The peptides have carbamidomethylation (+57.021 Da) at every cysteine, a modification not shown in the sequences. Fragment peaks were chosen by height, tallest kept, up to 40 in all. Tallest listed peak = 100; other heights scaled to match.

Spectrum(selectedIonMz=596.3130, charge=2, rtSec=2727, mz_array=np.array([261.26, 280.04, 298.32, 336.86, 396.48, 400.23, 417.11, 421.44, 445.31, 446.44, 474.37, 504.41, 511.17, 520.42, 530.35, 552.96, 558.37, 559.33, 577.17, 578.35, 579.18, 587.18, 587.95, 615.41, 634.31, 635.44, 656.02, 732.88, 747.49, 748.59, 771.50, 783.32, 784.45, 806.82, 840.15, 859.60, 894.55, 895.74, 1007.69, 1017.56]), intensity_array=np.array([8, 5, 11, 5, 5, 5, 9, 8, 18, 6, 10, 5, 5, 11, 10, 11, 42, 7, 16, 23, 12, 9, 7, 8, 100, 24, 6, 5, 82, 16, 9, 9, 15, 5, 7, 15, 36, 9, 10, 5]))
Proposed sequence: SPLFIGGVMDR (confidence 99%)
Theoretical neutral mass: 1190.6118 Da; Share of listed intensity explained: 68%; Cleavages seen: 9 of 10; Measured neutral mass: 1190.611 Da; Order not fixed by the main ion series: M9-D10
Ion assignments: b3 298.32, y3 421.44, b4 445.31, b4 13C 446.44, y9^2+ 504.41, y4 520.42, y10^2+ 552.96, b5 558.37, b6 615.41, y6 634.31, y6 13C 635.44, y7 747.49, y7 13C 748.59, b8 771.50, y8 894.55, y8 13C 895.74, y9 1007.69, b10 1017.56

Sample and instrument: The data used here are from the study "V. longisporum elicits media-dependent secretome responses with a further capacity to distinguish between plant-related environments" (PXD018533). Sample: Verticillium longisporum. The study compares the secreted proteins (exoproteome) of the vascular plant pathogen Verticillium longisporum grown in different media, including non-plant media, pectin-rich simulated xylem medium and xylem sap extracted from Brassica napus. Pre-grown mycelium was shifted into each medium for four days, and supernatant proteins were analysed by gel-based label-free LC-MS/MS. Sample conditions: strain: Vl43; material: culture supernatant (exoproteome); medium: simulated xylem medium; time: 4 days in test medium after 4 days pre-culture. Digested with trypsin. Instrument and fragmentation method: LTQ Orbitrap Velos, CID. Expect fragment mass errors of up to 0.5 m/z.